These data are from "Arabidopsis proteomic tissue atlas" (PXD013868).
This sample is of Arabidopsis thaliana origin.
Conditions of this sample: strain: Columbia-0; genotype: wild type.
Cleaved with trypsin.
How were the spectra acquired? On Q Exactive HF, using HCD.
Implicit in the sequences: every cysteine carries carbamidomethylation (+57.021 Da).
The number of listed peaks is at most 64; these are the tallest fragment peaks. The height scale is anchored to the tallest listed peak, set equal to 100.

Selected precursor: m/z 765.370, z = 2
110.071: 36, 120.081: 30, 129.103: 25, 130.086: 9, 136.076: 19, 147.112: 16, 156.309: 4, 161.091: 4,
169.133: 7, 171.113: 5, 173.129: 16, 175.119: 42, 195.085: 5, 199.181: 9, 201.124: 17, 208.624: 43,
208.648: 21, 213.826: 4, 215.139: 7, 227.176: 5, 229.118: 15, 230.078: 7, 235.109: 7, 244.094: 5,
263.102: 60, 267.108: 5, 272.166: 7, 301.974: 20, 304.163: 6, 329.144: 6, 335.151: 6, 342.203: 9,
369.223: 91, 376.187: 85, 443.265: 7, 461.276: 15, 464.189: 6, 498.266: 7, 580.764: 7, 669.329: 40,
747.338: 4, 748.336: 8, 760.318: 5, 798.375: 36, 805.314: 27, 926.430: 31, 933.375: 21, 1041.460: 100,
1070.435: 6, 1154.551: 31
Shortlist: {"FDLIDQEGNEPPR": 0.90}
Chemical formula: C66H100N18O24; Explained intensity: 62%; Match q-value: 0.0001; Measured neutral mass: 1528.725 Da
Ions assigned:
175.119,y1 +R
369.223,y3 +PP
498.266,y4 +E
669.329,y6 +GN
798.375,y7 +E
926.430,y8 +Q
1041.460,y9 +D
1154.551,y10 +I
263.102,b2 +FD
376.187,b3 +L
235.109,a2
199.181,int(LI-CO)
201.124,int(DL-CO)
227.176,int(LI)
229.118,int(DL)
244.094,int(DQ)
342.203,int(DLI)
120.081,immonium F